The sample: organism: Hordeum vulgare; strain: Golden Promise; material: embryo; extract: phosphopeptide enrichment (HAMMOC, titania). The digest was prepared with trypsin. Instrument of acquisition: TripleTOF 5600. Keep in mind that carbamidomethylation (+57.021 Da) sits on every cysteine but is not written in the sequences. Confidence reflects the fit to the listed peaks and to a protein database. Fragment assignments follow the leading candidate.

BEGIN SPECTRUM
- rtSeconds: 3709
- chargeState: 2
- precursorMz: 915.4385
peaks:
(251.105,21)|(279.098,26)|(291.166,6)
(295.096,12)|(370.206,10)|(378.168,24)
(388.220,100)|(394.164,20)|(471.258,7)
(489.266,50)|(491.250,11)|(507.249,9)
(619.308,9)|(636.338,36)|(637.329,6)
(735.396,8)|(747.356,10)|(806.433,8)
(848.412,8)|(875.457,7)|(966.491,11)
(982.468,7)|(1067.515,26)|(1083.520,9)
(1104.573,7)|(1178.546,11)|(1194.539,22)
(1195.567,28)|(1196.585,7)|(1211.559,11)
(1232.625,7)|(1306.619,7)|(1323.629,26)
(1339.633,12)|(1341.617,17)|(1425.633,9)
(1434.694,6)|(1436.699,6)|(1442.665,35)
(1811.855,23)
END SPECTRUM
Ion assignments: no assignments
Best candidate: none found